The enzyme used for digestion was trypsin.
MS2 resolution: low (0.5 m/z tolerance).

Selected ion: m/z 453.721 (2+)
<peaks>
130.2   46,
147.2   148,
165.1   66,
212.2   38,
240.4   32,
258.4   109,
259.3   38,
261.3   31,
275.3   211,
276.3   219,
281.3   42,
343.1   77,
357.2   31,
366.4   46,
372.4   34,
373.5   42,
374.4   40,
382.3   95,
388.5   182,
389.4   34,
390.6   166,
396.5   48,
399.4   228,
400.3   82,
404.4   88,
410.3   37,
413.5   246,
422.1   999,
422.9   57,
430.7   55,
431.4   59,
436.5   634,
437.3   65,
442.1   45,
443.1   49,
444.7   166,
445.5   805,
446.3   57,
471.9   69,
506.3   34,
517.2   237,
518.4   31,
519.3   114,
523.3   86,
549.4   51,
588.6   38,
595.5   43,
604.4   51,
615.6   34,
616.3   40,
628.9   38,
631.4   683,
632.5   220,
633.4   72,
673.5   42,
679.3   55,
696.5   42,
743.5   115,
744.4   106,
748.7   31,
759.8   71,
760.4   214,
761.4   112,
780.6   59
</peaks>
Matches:
- M[Oxidation]QNQLEK, probable, 95%
Modifications: oxidation on M1
Chemical formula: C36H63N11O14S
Theoretical neutral mass: 905.4277 Da
Precursor neutral mass: 905.427 Da
Peak identities: 147.2 [y1]; 389.4 [y3]; 631.4 [y5]; 518.4 [b4]; 760.4 [b6]; 130.2 [y1-NH3]; 743.5 [b6-NH3]; 276.3 [y2 or b2]; 444.7 [parent-H2O²⁺]; 632.5 [y5 isotope]; 761.4 [b6 isotope]